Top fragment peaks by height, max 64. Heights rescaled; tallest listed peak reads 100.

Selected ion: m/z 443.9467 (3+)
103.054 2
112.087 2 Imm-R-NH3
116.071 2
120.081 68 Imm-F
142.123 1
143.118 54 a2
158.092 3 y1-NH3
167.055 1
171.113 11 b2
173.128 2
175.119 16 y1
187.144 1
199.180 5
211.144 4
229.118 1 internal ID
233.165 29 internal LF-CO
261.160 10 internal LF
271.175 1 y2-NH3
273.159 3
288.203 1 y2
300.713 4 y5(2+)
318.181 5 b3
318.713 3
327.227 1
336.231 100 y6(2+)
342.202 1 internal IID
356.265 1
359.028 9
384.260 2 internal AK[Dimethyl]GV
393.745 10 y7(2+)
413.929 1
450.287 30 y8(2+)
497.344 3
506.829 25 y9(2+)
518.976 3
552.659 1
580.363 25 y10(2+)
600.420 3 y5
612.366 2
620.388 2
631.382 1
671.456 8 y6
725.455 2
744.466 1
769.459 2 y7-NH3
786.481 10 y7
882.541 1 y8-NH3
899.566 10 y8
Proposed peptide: GLFIIDAK[Dimethyl]GVLR, probable, 85%; other, unlikely, 15%
Formula: C63H108N16O15 | Theoretical neutral mass: 1328.8180 Da | Error: +0.2 ppm | Share of listed intensity explained: 89% | Cleavages seen: 8 of 11 | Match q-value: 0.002 | Taxon: Mus musculus | Measured neutral mass: 1328.818 Da | Order not shown by the fragments: G1-L2, K8-V10

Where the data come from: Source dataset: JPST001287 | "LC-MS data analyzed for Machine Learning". The material is from Mus musculus. Experimental condition: strain: C57BL/6; material: liver; health: healthy adult male; extract: tryptic and Lys-C peptides; mix: light and heavy dimethyl-labelled liver digest 1:1. For digestion, trypsin was used. Instrument: Q Exactive.